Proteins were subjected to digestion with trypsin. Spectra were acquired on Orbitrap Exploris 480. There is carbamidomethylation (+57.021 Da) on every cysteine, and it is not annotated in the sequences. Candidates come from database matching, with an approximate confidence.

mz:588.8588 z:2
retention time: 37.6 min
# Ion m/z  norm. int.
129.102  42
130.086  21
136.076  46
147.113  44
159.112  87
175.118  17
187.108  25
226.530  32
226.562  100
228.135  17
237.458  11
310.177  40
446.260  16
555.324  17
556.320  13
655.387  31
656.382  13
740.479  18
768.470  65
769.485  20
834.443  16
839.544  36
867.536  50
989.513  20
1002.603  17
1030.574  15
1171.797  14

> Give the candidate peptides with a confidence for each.
RGLAGTVLVYK [99%]

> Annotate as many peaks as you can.
768.47 → b8
867.54 → b9
136.08 → imm(Y)
147.11 → y1
129.10 → y1-H2O
310.18 → y2
839.54 → a9
655.39 → b7
130.09 → y1-NH3
740.48 → a8
1002.60 → y10-H2O
556.32 → b6

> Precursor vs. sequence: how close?
The calculated m/z comes out at 588.8586, for an error of +0.3 ppm.

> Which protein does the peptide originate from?
Dihydroxyacetone kinase (FOMPIDRAFT_1023465, S8FHL0, Fomitopsis schrenkii), residues 156 to 166.

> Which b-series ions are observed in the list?
b6, b7, b8 and b9.